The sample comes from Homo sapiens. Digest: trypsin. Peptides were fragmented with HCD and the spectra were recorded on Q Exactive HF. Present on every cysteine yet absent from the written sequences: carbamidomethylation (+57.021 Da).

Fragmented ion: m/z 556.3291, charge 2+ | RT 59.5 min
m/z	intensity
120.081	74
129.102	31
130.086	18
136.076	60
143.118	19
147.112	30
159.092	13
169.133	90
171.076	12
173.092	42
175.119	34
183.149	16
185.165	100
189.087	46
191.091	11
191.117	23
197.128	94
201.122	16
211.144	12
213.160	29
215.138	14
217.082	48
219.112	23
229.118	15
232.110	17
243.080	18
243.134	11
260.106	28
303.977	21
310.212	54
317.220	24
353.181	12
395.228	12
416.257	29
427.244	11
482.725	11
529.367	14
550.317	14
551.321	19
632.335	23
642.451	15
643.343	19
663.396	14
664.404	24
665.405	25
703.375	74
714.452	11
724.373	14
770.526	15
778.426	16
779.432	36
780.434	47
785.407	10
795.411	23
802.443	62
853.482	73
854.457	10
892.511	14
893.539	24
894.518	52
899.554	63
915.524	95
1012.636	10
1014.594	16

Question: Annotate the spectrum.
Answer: y1 +R (175.119), y4 +VAA (416.257), y6 +TD (632.335), y7 +A (703.375), y8 +V (802.443), y9 +L (915.524), y10 +V (1014.594), b2 +PV (197.128), b3 +L (310.212), y8-NH3 (785.407), a2 (169.133)

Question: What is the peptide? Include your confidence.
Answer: {"PVLVATDVAAR": 0.99}

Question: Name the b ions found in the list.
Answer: b2 and b3.

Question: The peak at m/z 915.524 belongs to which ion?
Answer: Peak at m/z 915.524, assigned y9: the last 9 residues (LVATDVAAR), charge 1+.